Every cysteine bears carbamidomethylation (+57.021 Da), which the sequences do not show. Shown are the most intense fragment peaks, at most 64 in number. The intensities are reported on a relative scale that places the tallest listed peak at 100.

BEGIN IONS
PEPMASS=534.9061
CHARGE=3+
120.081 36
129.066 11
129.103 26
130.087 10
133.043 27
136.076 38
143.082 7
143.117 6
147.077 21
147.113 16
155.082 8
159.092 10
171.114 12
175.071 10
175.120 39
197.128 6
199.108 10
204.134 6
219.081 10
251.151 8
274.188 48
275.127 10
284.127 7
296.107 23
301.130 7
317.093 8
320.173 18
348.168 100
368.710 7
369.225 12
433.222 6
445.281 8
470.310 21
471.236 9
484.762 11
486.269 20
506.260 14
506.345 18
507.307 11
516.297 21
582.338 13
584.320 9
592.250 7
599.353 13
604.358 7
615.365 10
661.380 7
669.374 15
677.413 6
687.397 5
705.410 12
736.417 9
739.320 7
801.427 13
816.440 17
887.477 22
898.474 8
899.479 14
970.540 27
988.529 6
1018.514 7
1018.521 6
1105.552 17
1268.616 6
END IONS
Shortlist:
* SSCYSMAFSHGLAGK - confident, 99%
PTMs: only the fixed ones; Formula: C68H103N19O22S2; Explained intensity: 31%; Bond coverage: 11 of 14; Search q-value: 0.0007; From protein: Peroxiredoxin OsmC (osmC, A0ABY3Z6D7); Protein positions: 58-72; Peptide ends: one end was not made by the enzyme; Residues the ladder does not order: G11-A13
Peak labels: {"136.076": "immonium Y", "120.081": "immonium F", "133.043": "immonium C(cam)", "129.103": "y1-H2O", "887.477": "y9", "147.077": "a2", "1105.552": "y11", "816.440": "y8", "147.113": "y1", "669.374": "y7", "582.338": "y6", "175.071": "b2", "130.087": "y1-NH3", "445.281": "y5", "317.093": "b3-H2O", "1018.514": "y10", "204.134": "y2", "1268.616": "y12"}

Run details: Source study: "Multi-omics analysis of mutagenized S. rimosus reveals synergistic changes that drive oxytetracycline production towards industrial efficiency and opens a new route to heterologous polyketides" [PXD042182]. Sampled organism(s): Streptomyces rimosus subsp. rimosus. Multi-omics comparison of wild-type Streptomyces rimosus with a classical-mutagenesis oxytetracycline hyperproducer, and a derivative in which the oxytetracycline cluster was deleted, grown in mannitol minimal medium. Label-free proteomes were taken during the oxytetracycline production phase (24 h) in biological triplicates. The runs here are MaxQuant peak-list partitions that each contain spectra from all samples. Sample details: material: cells. Protein cleavage by trypsin. Data were collected on Q Exactive HF. The peak lists were processed by MaxQuant, which moves fragments of known charge to their 1+ m/z.